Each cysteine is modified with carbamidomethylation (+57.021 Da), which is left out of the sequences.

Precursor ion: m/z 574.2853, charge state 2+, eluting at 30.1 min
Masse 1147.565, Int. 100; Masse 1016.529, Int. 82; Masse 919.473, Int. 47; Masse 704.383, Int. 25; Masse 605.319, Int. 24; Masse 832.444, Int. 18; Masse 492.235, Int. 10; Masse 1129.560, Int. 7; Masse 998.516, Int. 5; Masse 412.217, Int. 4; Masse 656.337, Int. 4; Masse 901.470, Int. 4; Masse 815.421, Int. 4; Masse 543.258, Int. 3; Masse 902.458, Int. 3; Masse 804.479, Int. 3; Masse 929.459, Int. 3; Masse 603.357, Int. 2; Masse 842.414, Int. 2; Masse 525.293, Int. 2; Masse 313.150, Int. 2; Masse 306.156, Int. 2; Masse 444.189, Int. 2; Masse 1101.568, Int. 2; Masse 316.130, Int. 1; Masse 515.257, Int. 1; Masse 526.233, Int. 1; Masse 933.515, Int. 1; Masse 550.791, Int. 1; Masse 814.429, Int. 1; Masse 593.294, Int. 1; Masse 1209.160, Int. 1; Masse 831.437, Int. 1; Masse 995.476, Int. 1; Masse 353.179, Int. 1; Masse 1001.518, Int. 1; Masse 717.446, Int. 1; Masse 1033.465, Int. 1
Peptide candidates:
1. MPSQVLWMR	0.99
Explained intensity: 92%
Backbone bonds with an ion: 7 of 8
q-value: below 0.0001
Taxon: Periconia digitata
Ion assignments:
mz,ion
1147.565,prec
1016.529,y8
919.473,y7
704.383,y5
605.319,y4
832.444,y6
492.235,y3
998.516,y8-H2O
412.217,internal PSQV
656.337,b6
901.470,y7-H2O
815.421,y6-NH3
543.258,b5
902.458,y7-NH3
842.414,b7
313.150,internal PSQ
306.156,y2
444.189,b4
316.130,b3
515.257,a5
526.233,b5-NH3

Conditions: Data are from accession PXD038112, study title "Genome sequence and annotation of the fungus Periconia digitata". Taxonomy: Periconia digitata. Recorded for this sample: strain: Y3 (CNCM I-4278); material: mycelium. Protease used: trypsin. Mass spectrometer: timsTOF Pro.